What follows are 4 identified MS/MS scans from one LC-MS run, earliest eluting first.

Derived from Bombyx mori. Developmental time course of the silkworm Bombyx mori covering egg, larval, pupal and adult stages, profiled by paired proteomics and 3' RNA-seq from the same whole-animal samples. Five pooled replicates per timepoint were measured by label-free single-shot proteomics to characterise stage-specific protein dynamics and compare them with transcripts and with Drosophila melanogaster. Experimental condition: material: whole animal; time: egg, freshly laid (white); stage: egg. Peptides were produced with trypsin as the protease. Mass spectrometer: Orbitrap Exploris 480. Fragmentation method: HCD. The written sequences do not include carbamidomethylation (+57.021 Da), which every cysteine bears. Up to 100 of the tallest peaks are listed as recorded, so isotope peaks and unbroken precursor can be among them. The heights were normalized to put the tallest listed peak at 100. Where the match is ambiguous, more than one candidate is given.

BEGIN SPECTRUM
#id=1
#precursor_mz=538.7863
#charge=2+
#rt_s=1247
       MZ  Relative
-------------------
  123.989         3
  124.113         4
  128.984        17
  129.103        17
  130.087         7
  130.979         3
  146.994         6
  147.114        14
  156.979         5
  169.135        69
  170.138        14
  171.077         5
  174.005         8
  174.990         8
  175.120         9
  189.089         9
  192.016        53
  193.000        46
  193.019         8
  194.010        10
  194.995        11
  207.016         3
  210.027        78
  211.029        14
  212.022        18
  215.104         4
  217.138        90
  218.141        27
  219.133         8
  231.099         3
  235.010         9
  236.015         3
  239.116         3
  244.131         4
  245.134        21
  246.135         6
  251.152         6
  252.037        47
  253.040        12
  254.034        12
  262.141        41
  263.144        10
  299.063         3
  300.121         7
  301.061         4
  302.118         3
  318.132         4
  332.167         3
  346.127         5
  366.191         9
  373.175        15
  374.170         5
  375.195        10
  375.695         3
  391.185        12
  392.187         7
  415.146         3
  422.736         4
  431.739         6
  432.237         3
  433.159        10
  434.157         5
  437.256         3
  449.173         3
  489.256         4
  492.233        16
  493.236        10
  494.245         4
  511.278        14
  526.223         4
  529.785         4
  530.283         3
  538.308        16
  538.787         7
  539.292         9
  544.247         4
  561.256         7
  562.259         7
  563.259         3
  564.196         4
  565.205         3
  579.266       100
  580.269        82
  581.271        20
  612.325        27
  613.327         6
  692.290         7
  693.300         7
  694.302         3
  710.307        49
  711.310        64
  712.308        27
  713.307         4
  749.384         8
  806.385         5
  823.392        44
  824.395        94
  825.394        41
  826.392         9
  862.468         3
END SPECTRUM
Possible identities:
- VDLHTHQAR (good, 90%)
Share of listed intensity explained: 8% | Cleavages seen: 6 of 8
Ion assignments: 175.120 y1, 215.104 b2, 366.191 y6-H2O^2+, 375.195 y6^2+, 375.695 y6^2+ M+1, 422.736 y7-H2O^2+, 431.739 y7^2+, 432.237 y7^2+ M+1, 489.256 y8^2+, 511.278 y4, 529.785 precursor-H2O^2+, 530.283 precursor-H2O^2+ M+1, 538.787 precursor^2+, 612.325 y5, 613.327 y5 M+1, 749.384 y6, 862.468 y7

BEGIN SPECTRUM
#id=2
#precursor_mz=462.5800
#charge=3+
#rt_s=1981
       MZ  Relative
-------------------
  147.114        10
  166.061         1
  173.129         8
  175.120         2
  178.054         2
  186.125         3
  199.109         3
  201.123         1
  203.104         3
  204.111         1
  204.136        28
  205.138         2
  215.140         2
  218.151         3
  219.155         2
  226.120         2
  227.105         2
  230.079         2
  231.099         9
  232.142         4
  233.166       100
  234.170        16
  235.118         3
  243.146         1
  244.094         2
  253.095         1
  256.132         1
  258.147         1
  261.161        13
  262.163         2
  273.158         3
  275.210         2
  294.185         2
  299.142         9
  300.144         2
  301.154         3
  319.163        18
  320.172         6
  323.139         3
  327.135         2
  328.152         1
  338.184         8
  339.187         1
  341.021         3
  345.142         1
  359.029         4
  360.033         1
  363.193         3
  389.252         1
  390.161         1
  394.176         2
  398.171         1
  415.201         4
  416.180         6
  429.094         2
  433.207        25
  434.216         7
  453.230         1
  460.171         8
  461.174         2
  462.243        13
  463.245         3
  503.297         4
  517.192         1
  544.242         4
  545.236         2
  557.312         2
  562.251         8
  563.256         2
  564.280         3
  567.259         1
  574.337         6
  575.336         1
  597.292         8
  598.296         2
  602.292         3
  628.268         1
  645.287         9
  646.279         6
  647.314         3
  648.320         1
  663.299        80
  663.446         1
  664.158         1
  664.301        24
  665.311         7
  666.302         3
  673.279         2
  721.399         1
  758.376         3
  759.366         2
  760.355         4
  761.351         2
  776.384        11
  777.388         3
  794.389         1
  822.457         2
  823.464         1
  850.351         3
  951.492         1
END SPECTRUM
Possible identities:
- SLHPETFANNKK (firm, 99%)
Share of listed intensity explained: 11% | Cleavages seen: 10 of 11
Ion assignments: 147.114 y1, 173.129 a2, 201.123 b2, 275.210 y2, 320.172 b3-H2O, 338.184 b3, 339.187 b3 M+1, 389.252 y3, 503.297 y4, 557.312 y5-NH3, 564.280 b5, 574.337 y5, 575.336 y5 M+1, 647.314 b6-H2O, 648.320 b6-H2O M+1, 721.399 y6, 794.389 b7-H2O, 822.457 y7, 823.464 y7 M+1, 951.492 y8

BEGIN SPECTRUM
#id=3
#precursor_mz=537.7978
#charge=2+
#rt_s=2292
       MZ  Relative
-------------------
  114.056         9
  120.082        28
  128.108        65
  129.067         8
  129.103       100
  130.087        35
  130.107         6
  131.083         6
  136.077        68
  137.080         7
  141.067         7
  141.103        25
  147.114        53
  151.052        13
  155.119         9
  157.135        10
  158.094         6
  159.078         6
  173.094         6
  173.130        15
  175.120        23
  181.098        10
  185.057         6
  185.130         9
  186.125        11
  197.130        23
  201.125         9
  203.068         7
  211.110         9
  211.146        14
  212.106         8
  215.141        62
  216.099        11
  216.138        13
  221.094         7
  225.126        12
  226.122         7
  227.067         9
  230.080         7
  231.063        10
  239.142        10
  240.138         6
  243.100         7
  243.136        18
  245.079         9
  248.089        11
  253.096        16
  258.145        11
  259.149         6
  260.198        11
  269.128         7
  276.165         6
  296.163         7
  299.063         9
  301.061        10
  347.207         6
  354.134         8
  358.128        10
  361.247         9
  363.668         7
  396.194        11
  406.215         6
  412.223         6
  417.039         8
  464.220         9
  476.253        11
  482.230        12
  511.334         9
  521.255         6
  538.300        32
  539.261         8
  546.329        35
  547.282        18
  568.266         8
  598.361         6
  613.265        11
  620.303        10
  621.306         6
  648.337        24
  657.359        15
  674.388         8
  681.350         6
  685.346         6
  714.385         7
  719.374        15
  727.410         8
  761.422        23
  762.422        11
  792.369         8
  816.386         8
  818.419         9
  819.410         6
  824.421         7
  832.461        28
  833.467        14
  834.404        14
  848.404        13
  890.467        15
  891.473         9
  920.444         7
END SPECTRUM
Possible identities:
- ELASQGGATLK (firm, 99%)
Share of listed intensity explained: 32% | Cleavages seen: 7 of 10
Ion assignments: 129.103 y1-H2O, 130.087 y1-NH3, 130.107 y1-H2O M+1, 147.114 y1, 215.141 a2, 225.126 b2-H2O, 243.136 b2, 260.198 y2, 296.163 b3-H2O, 361.247 y3, 546.329 y6, 657.359 y7-NH3, 674.388 y7, 761.422 y8, 762.422 y8 M+1, 832.461 y9, 833.467 y9 M+1

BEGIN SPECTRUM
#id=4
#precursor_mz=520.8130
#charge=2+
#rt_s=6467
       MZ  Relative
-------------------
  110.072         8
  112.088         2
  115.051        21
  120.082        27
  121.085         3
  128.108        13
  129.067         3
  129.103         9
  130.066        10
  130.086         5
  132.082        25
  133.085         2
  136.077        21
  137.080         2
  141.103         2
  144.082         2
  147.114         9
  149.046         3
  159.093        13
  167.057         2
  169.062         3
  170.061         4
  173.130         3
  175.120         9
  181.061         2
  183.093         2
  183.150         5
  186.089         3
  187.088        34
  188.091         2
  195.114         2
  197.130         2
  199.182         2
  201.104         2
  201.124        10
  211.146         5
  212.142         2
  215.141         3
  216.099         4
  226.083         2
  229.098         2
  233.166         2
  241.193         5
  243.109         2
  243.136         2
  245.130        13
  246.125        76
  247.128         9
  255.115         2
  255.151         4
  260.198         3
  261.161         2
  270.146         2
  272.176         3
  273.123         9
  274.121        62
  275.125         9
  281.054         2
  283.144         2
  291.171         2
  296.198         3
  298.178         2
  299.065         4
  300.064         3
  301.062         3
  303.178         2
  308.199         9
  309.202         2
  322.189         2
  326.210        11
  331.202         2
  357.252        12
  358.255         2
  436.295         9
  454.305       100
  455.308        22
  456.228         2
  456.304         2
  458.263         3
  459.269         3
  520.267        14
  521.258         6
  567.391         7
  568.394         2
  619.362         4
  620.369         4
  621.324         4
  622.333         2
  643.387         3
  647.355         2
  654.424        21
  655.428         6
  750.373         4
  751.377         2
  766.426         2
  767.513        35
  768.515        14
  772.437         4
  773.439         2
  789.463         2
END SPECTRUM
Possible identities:
- SWLSLPPLK (firm, 99%)
Share of listed intensity explained: 56% | Cleavages seen: 7 of 8
Ion assignments: 129.103 y1-H2O, 130.086 y1-NH3, 147.114 y1, 159.093 Imm-W, 173.130 LS-CO internal, 183.150 LP-CO internal, 195.114 PP internal, 201.124 LS internal, 211.146 LP internal, 246.125 a2, 247.128 a2 M+1, 260.198 y2, 274.121 b2, 275.125 b2 M+1, 298.178 SLP internal, 308.199 LPP internal, 309.202 LPP internal M+1, 357.252 y3, 358.255 y3 M+1, 436.295 y4-H2O, 454.305 y4, 455.308 y4 M+1, 456.228 b4-H2O, 567.391 y5, 568.394 y5 M+1, 654.424 y6, 655.428 y6 M+1, 767.513 y7, 768.515 y7 M+1